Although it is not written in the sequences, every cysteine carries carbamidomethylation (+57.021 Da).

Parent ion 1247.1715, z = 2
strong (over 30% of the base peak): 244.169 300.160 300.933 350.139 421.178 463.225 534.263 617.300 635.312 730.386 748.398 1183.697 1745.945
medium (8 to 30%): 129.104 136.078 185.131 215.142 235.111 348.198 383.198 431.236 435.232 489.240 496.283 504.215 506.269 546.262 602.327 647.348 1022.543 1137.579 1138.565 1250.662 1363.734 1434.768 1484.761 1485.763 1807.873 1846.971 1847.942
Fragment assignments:
129.10: y1-H2O
136.08: immonium Y
185.13: b2
215.14: int(LT)
235.11: int(YA)
244.17: y2
300.16: b3
348.20: int(YAL)
350.14: int(ADY)
383.20: int(PDVA)
421.18: int(ADYA)
435.23: a4
463.23: b4
496.28: int(PDVAI)
506.27: a5
534.26: b5
647.35: b6
730.39: b7-H2O
748.40: b7
1022.54: y9
1137.58: y10
1250.66: y11
1363.73: y12
1434.77: y13
1745.95: y16
1846.97: y17
Assignment: LADYALTPDVAIIDSQFVMSVPK
Estimated confidence: near certain, 99%
Lower-ranked matches: none found
Mods: none; Precursor mass error: +16.5 ppm; Explained intensity: 71%; Cleavages seen: 12 of 22; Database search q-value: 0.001; Observed mass: 2492.328 Da

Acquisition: Experimental condition: material: bacterial cells; medium: meat simulation medium; time: exponential growth phase. Digested with trypsin. Fragmentation by HCD; spectra measured on Q Exactive HF-X.